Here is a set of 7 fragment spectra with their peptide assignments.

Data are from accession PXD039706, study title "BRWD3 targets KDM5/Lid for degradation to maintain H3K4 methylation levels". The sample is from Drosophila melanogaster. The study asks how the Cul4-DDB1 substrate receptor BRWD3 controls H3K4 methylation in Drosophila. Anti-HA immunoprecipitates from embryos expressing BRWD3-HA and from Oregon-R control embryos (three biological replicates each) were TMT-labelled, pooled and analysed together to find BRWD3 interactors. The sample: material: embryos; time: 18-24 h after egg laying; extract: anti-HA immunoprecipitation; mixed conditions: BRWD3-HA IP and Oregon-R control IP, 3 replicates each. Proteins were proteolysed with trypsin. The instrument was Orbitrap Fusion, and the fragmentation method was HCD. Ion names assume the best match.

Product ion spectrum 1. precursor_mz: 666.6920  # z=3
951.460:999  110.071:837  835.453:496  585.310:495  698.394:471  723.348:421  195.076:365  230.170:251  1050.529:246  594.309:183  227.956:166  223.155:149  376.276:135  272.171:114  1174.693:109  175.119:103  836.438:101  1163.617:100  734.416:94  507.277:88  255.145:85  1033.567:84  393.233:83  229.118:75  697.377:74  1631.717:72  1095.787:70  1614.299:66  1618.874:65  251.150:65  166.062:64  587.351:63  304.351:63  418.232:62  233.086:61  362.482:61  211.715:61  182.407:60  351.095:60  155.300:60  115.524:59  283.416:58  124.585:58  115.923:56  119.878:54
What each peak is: 110.07 (immonium H), 175.12 (y1), 223.16 (internal-IH-CO), 229.12 (internal-LD), 230.17 (whole tag), 251.15 (internal-IH), 255.15 (y2-NH3), 272.17 (y2), 393.23 (b1), 418.23 (y7++), 507.28 (b2), 585.31 (y5), 594.31 (b3), 698.39 (y6), 723.35 (b4), 835.45 (y7), 836.44 (b5), 951.46 (b6), 1050.53 (b7), 1163.62 (b8)
Assignment: [+229.1629]-YNSELDVIHIAQNPR
Probability correct: 99%
Close rivals: -
Mods: a TMT 6/10/11-plex tag on the N-terminus | Calculated mass: 1997.0533 Da | Matched intensity: 72% | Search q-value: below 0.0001 | Neutral mass: 1997.054 Da

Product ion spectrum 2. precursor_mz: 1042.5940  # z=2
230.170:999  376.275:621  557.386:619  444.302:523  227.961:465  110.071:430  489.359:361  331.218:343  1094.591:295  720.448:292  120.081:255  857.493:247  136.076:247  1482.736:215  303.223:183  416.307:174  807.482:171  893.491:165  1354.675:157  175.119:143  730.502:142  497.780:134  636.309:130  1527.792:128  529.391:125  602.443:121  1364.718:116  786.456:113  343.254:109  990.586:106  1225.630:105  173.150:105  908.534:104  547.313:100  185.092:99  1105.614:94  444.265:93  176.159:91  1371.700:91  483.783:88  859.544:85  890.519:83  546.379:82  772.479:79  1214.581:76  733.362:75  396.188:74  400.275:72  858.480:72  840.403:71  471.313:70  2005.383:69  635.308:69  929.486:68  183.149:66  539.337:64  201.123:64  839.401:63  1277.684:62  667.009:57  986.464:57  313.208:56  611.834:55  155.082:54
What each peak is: 136.08 (immonium Y), 230.17 (whole tag), 303.22 (a1), 331.22 (b1), 376.28 (y1), 416.31 (a2), 444.30 (b2), 489.36 (y2), 529.39 (a3), 557.39 (b3), 602.44 (y3), 720.45 (b4), 730.50 (y4), 807.48 (b5), 859.54 (y5), 890.52 (b6-H2O), 908.53 (b6), 990.59 (y6), 1094.59 (b8), 1105.61 (y7), 1225.63 (b9), 1354.68 (b10), 1364.72 (y10), 1482.74 (b11), 1527.79 (y11)
Assignment: [+229.1629]-TLLYSTADMEQIIK[+229.1629]
Probability correct: 99%
Close rivals: -
Mods: a TMT 6/10/11-plex tag on the N-terminus and a TMT 6/10/11-plex tag on K14 | Calculated mass: 2083.1641 Da | Matched intensity: 60% | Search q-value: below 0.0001 | Neutral mass: 2083.173 Da

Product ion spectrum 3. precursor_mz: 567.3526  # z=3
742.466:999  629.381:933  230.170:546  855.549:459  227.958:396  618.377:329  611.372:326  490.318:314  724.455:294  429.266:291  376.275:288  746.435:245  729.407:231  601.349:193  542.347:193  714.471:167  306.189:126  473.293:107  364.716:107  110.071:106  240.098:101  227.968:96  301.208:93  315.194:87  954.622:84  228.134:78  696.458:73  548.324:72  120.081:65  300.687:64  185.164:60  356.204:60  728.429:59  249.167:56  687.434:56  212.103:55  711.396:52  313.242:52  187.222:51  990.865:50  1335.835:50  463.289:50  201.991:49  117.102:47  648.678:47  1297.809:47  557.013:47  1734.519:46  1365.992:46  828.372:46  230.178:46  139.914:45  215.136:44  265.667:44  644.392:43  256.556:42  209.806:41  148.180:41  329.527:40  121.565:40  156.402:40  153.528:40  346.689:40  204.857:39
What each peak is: 228.13 (internal-VQ), 230.17 (whole tag), 301.21 (b1), 376.28 (y1), 429.27 (b2), 473.29 (y2-NH3), 490.32 (y2), 542.35 (b3), 601.35 (y3-NH3), 611.37 (b4-H2O), 618.38 (y3), 629.38 (b4), 714.47 (a5), 724.46 (b5-H2O), 728.43 (y4-H2O), 729.41 (y4-NH3), 742.47 (b5), 746.44 (y4), 855.55 (b6), 954.62 (b7)
Assignment: [+229.1629]-AQISLLVQQNK[+229.1629]
Probability correct: 99%
Close rivals: -
Mods: a TMT 6/10/11-plex tag on the N-terminus and a TMT 6/10/11-plex tag on K11 | Calculated mass: 1699.0398 Da | Matched intensity: 69% | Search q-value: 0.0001 | Neutral mass: 1699.036 Da

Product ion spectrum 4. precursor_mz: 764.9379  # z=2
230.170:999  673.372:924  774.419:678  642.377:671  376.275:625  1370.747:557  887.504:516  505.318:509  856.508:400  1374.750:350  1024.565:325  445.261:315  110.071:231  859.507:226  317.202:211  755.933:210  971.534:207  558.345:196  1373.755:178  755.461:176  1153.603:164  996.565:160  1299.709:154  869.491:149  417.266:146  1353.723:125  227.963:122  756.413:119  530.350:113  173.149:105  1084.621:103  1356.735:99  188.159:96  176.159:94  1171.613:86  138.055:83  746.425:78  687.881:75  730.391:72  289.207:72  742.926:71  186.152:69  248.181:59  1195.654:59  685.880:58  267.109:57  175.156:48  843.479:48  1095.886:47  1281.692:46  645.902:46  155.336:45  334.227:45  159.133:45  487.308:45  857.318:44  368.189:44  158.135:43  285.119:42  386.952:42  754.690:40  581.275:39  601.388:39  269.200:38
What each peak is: 110.07 (immonium H), 230.17 (whole tag), 267.11 (internal-HE), 289.21 (a1), 317.20 (b1), 376.28 (y1), 417.27 (a2), 445.26 (b2), 487.31 (y2-H2O), 505.32 (y2), 530.35 (a3), 558.35 (b3), 642.38 (y3), 673.37 (b4), 746.43 (a5), 755.46 (y4), 755.93 (p-H2O++), 774.42 (b5), 856.51 (y5), 859.51 (a6), 869.49 (b6-H2O), 887.50 (b6), 971.53 (y6), 996.57 (a7), 1024.57 (b7), 1084.62 (y7), 1153.60 (b8), 1195.65 (y8-NH3)
Assignment: [+229.1629]-SQLDTLHEK[+229.1629]
Probability correct: 99%
Close rivals: -
Mods: a TMT 6/10/11-plex tag on the N-terminus and a TMT 6/10/11-plex tag on K9 | Calculated mass: 1527.8663 Da | Matched intensity: 72% | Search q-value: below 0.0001 | Neutral mass: 1527.861 Da

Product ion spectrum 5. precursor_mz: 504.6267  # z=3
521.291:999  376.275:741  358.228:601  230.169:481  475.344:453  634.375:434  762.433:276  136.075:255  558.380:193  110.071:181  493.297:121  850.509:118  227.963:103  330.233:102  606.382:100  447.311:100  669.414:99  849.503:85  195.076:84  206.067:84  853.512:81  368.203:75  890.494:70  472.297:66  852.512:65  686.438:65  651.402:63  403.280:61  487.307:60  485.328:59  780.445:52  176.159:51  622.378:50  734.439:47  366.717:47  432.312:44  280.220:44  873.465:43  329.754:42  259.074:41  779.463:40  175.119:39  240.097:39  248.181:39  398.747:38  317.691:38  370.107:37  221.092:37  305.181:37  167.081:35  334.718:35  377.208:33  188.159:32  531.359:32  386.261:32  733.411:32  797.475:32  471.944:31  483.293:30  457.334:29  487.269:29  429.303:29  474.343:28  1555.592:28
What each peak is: 136.08 (immonium Y), 230.17 (whole tag), 330.23 (a1), 358.23 (b1), 376.28 (y1), 457.33 (y2-H2O), 475.34 (y2), 483.29 (p-CH4SO+++), 493.30 (a2), 521.29 (b2), 558.38 (y3-CH4SO), 606.38 (a3), 622.38 (y3), 634.38 (b3), 686.44 (y4-CH4SO), 733.41 (y4-NH3), 734.44 (a4), 762.43 (b4), 873.47 (b5-NH3), 890.49 (b5)
Assignment: [+229.1629]-QYLQQM[+15.9949]VK[+229.1629]
Probability correct: 99%
Close rivals: -
Mods: a TMT 6/10/11-plex tag on the N-terminus, oxidation on M6 and a TMT 6/10/11-plex tag on K8 | Calculated mass: 1510.8583 Da | Matched intensity: 68% | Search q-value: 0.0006 | Neutral mass: 1510.858 Da

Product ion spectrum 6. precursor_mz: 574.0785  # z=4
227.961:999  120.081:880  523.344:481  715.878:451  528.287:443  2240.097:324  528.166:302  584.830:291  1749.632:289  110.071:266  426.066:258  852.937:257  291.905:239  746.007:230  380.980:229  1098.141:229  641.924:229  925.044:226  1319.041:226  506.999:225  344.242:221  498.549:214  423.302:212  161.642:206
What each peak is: 120.08 (immonium F), 523.34 (y2), 528.29 (b7++), 584.83 (b8++), 715.88 (b10++)
Assignment: [+229.1629]-SREPVQELFDQLVFK[+229.1629]
Probability correct: 90%
Close rivals: -
Mods: a TMT 6/10/11-plex tag on the N-terminus and a TMT 6/10/11-plex tag on K15 | Calculated mass: 2292.2884 Da | Matched intensity: 32% | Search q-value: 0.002 | Neutral mass: 2292.285 Da

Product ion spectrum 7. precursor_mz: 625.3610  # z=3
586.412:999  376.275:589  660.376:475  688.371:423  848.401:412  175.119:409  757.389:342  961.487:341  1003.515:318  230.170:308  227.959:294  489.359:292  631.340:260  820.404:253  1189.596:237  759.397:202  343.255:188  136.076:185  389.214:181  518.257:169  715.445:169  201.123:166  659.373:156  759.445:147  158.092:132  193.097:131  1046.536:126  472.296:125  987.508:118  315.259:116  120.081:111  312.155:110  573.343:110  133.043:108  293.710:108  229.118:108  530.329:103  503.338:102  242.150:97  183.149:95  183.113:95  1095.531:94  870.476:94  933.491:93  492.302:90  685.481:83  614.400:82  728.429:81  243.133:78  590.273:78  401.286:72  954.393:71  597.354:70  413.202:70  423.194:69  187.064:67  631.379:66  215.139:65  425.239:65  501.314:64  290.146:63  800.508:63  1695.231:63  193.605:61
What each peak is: 133.04 (immonium C(cam)), 230.17 (whole tag), 293.71 (y3++), 312.16 (internal-DVP), 315.26 (a1), 343.26 (b1), 376.28 (y1), 425.24 (internal-IDVP), 472.30 (b2), 489.36 (y2), 573.34 (b3), 586.41 (y3), 660.38 (a4), 685.48 (y4), 688.37 (b4), 800.51 (y5), 820.40 (a5), 848.40 (b5), 933.49 (a6), 961.49 (b6), 1189.60 (b8)
Assignment: [+229.1629]-LETDC[+57.0215]LIDVPIK[+229.1629]
Probability correct: 99%
Close rivals: -
Mods: a TMT 6/10/11-plex tag on the N-terminus, carbamidomethylation on C5 and a TMT 6/10/11-plex tag on K12 | Calculated mass: 1873.0636 Da | Matched intensity: 49% | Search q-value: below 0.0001 | Neutral mass: 1873.061 Da